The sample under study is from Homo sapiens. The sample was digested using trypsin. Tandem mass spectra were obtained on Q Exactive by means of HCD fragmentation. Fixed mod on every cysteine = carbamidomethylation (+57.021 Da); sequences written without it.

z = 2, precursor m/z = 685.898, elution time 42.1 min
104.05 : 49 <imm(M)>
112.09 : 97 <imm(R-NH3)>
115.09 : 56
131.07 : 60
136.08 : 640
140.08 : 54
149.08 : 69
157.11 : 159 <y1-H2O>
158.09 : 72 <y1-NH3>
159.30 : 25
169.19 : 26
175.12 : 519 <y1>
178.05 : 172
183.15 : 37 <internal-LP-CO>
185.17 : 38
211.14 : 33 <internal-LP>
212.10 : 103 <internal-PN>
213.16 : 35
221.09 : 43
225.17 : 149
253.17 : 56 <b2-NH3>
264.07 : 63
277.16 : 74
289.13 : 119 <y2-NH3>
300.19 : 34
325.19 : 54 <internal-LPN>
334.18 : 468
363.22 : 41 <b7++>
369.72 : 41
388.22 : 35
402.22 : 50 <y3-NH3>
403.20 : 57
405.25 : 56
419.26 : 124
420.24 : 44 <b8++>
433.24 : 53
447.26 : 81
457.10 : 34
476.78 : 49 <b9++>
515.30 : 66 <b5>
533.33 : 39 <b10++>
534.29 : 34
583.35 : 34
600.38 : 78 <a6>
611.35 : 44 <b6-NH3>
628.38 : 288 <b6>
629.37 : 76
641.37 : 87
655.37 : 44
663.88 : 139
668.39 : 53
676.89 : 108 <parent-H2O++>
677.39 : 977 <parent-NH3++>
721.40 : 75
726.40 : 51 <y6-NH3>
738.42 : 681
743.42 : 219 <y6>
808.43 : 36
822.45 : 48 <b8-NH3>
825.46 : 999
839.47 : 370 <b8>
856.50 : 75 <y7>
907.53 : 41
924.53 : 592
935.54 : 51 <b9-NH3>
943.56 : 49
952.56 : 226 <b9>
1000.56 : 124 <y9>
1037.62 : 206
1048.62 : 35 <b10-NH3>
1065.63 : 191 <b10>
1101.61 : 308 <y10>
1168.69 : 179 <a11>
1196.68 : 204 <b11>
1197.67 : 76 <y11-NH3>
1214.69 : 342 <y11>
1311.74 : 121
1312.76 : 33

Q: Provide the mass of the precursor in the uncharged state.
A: Result 1369.781 Da; calc: (m/z − 1.00728) × 2.

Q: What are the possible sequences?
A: RLTGSLPNLLMR
Confidence: secure, 99%
Another precursor seems to contribute: LGYLVSPPQQIR (2+, m/z 685.89): b3 = 334.18, b4 = 447.26, y5 = 641.37, y6 = 738.42, y7 = 825.46, y8 = 924.53